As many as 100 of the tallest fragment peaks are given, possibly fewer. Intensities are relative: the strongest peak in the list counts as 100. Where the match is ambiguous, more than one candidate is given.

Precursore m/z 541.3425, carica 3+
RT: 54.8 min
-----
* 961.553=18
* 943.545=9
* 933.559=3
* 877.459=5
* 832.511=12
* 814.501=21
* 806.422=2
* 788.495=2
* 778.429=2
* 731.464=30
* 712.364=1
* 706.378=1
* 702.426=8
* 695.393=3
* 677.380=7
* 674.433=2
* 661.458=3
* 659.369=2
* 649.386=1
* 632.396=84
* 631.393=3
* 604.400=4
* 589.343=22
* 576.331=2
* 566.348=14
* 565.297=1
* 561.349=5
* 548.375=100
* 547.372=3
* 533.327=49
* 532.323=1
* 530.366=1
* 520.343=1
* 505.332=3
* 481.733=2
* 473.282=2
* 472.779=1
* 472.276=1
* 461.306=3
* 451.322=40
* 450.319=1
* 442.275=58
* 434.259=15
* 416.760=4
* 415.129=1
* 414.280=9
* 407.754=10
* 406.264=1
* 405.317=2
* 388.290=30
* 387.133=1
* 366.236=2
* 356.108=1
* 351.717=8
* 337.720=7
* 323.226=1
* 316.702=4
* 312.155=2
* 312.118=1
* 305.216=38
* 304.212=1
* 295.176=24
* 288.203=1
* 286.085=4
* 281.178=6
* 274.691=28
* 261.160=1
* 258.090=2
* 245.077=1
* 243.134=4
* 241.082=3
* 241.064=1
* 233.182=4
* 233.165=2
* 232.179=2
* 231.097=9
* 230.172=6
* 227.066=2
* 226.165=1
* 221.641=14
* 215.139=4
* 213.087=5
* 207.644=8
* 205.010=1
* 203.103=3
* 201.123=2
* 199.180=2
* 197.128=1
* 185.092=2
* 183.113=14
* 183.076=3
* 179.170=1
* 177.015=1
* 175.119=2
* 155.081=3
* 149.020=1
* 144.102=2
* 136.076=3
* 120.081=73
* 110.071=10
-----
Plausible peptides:
1. (+304.21)-EVVVTEIPK(+304.21) - 99%
Theoretical neutral mass: 1620.9948 Da
Precursor mass error: +6.7 ppm
Bond coverage: 8 of 8
Protein match: 60 kDa heat shock protein, mitochondrial (HSPD1, P10809)
Location: 543-551
Organism: Homo sapiens
Observed mass: 1621.006 Da
Specificity: one end was not made by the enzyme
Stretches of unproven order: none
Assigned peaks:
ion	m/z
internal VT-H2O	183.113
internal VT	201.123
internal TE-CO	203.103
internal TE-H2O	213.087
internal EI-CO	215.139
y1++	226.165
internal TE	231.097
internal EI	243.134
y2++	274.691
whole tag	305.216
a1	406.264
b1	434.259
y1	451.322
a2	505.332
y2-H2O	530.366
b2	533.327
y2	548.375
a3	604.400
b3	632.396
y3	661.458
b4	731.464
b5-H2O	814.501
b5	832.511
a6	933.559
b6-H2O	943.545
b6	961.553

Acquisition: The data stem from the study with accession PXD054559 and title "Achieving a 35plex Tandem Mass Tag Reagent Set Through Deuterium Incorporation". Biological source: Homo sapiens. Sample details: material: cells. For digestion, trypsin was used. For these spectra the fragmentation method was HCD.